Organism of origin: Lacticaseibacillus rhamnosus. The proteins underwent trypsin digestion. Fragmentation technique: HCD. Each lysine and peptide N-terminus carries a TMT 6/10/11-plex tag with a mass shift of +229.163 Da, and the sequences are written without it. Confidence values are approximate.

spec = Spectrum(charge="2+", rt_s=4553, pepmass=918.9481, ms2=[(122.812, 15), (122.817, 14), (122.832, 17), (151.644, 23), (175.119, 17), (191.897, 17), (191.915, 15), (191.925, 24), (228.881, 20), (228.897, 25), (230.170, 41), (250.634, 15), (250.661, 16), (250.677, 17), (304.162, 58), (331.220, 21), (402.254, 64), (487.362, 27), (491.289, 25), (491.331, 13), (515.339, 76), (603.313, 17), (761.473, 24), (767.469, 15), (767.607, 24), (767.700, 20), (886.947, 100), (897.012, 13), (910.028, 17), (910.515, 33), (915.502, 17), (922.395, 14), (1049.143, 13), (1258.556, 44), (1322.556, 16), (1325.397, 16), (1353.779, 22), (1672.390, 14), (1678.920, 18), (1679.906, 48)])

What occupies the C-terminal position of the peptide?
Arginine, i.e. R.

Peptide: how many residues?
15 residues in total.

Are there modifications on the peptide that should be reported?
Yes, namely oxidation on M9.

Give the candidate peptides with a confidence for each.
* TAIPTSDGM(+15.99)DALDER - 99%

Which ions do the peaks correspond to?
| m/z | ion |
|---|---|
| 175.119 | y(1)+ |
| 230.170 | whole tag |
| 304.162 | y(2)+ |
| 331.220 | b(1)+ |
| 402.254 | b(2)+ |
| 515.339 | b(3)+ |
| 603.313 | y(5)+ |
| 886.947 | precursor-CH4SO++ |
| 915.502 | b(7)+ |
| 922.395 | y(8)+ |
| 1258.556 | y(12)-CH4SO+ |
| 1322.556 | y(12)+ |

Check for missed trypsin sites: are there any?
No.